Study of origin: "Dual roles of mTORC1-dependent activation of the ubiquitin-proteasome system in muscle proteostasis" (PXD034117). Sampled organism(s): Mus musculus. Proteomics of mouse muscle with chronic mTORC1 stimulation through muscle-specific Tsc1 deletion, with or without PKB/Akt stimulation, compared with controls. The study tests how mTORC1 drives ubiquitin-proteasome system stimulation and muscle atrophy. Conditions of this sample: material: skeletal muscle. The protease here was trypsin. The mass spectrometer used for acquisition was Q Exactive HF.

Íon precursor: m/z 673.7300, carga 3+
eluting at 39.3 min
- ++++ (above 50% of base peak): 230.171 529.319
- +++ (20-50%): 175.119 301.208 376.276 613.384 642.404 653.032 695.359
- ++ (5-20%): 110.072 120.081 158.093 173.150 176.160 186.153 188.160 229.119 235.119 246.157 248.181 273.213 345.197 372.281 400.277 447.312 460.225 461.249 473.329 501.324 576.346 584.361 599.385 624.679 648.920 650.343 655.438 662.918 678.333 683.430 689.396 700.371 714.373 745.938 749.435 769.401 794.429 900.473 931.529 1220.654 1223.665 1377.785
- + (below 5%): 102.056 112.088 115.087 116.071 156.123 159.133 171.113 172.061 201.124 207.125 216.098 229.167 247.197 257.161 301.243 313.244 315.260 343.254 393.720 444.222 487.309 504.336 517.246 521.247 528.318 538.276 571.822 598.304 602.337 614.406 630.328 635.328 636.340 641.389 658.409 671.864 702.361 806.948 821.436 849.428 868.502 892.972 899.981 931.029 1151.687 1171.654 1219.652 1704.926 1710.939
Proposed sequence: (tmt)-AVEIPEK(tmt)VPHSQAR, probability 99%
Modifications: a TMT 6/10/11-plex tag on the N-terminus and a TMT 6/10/11-plex tag on K7; Formula: C84[13C]8H153N23[15N]2O25; Calculated monoisotopic mass: 2018.1679 Da; Explained intensity: 61%; Cleavages seen: 11 of 13; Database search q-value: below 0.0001; Protein's organism: Mus musculus; Neutral mass: 2018.168 Da; Residues whose order the peaks leave open: P5-E6, S11-Q12
Marked peaks:
immonium E 102.056
immonium H 110.072
immonium R-17 112.088
y1-17 158.093
y1 175.119
internal VE-28 201.124
internal PH-28 207.125
internal SQ 216.098
internal VE 229.119
intact tag 230.171
internal PH 235.119
y2 246.157
a1 273.213
b1 301.208
a2 372.281
b2 400.277
y4-17 444.222
y4 461.249
internal EK(tmt) 487.309
a3 501.324
internal PHSQA 521.247
b3 529.319
y8^2 576.346
internal PEK(tmt) 584.361
y5 598.304
b7^2 613.384
a4 614.406
b4 642.404
b8^2 662.918
y6-17 678.333
internal PEK(tmt)V 683.430
y10^2 689.396
y6 695.359
y11^2 745.938
y7 794.429
b6 868.502
y8 1151.687
y10 1377.785